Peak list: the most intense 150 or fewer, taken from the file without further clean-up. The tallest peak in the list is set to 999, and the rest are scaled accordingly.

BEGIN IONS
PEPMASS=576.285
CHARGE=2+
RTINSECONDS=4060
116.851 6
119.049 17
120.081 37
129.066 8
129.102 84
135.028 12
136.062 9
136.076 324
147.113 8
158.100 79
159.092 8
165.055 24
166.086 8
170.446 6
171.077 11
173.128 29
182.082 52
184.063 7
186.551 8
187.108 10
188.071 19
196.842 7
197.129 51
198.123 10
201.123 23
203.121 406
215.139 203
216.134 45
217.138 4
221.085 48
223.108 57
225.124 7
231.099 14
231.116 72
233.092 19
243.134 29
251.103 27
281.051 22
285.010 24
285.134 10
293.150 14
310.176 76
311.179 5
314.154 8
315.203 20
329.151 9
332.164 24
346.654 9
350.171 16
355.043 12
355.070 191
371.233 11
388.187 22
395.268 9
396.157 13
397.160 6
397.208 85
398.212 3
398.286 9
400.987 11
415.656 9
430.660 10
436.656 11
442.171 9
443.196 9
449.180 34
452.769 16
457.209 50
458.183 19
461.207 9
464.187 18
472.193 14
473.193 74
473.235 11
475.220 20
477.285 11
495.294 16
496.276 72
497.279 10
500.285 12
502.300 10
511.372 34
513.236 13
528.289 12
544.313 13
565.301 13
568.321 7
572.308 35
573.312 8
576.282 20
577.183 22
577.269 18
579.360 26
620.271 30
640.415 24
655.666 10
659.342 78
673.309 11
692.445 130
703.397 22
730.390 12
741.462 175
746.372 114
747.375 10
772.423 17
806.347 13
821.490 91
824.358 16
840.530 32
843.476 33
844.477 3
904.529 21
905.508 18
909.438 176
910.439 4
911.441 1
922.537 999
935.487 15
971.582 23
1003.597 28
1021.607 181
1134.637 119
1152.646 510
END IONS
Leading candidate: EIYSYVSKY, 0.99
Molecular formula: C55H78N10O17; Matched intensity: 23%; Bond coverage: 7 of 8; Source protein: Plexin-A2 (PLXNA2, O75051); Protein's organism: Homo sapiens; Neutral mass: 1150.555 Da; Residues the ladder does not order: E1-I2
Peak labels:
136.076,Imm-Y
182.082,y1
215.139,a2
225.124,b2-H2O
243.134,b2
293.150,y2-NH3
310.176,y2
311.179,y2 M+1
315.203,int VSK
350.171,int SYV
388.187,b3-H2O
397.208,y3
398.212,y3 M+1
475.220,b4-H2O
496.276,y4
497.279,y4 M+1
513.236,int YSYV
576.282,precursor++
659.342,y5
746.372,y6
747.375,y6 M+1
909.438,y7
910.439,y7 M+1
911.441,y7 M+2
Likely interfering peptide: MVTEIRLKY, 2+, precursor 576.83. Ions: b2 231.116, b3 332.164, b4 461.207, y4 579.360, y5 692.445, b6 730.390, y6 821.490, b7 843.476, y7 922.537, y8 1021.607

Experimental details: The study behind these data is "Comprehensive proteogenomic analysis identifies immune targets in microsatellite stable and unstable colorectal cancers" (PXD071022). Species sampled: Homo sapiens. Sample conditions: material: primary tumor tissue (colon); clinical group: colorectal adenocarcinoma; extract: HLA class I peptides (W6/32 immunoprecipitation). Which protease was used? None; the peptides were measured undigested. The mass spectrometer used for acquisition was Orbitrap Ascend.